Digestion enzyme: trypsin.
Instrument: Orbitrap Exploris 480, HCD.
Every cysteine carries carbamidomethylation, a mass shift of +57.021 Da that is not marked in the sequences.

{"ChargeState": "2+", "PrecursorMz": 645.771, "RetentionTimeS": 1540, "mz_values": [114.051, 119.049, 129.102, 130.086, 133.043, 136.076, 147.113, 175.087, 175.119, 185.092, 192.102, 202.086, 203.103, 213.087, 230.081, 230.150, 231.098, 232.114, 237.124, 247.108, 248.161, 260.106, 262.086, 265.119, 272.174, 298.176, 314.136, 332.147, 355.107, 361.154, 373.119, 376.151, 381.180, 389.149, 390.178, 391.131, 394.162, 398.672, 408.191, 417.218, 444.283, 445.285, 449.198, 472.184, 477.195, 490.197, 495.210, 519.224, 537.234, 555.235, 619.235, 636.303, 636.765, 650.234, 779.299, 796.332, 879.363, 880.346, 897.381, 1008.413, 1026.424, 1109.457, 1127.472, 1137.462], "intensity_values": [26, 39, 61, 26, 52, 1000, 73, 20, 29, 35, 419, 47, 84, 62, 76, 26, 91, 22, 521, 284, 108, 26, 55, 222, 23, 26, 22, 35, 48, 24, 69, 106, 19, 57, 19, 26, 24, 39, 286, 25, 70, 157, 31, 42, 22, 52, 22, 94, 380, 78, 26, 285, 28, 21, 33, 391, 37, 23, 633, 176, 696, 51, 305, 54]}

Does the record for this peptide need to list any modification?
Modifications to report: none.

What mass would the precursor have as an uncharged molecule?
With 1.00728 as the proton mass, (m/z − 1.00728) × 2 = 1289.527 Da.

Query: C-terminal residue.
That is lysine (K).

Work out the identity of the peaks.
147.113 is y1, 248.161 is y2, 408.191 is y3, 537.234 is y4, 636.303 is y5, 796.332 is y6, 398.672 is y6(2+), 897.381 is y7, 449.198 is y7(2+), 1026.424 is y8, 1127.472 is y9, 265.119 is b2, 394.162 is b3, 495.210 is b4, 129.102 is y1-H2O, 130.086 is y1-NH3, 230.150 is y2-H2O, 390.178 is y3-H2O, 519.224 is y4-H2O, 879.363 is y7-H2O, 1008.413 is y8-H2O, 1109.457 is y9-H2O, 555.235 is y9-H2O(2+), 247.108 is b2-H2O, 376.151 is b3-H2O, 477.195 is b4-H2O, 237.124 is a2, 636.765 is precursor-H2O(2+), 203.103 is internal TE-CO, 213.087 is internal TE-H2O, 231.098 is internal TE, 232.114 is internal CV-CO, 260.106 is internal CV, 262.086 is internal TC, 314.136 is internal TET-H2O, 332.147 is internal TET, 361.154 is internal TCV, 373.119 is internal ETC-H2O, 389.149 is internal CVE, 391.131 is internal ETC, 490.197 is internal ETCV, 133.043 is immonium C(cam), 136.076 is immonium Y

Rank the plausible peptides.
1. YTETCVECTK (0.99)

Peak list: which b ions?
b2, b3 and b4.

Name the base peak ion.
The identity of the m/z 136.076 peak is immonium Y: the immonium ion of tyrosine.

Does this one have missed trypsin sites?
None.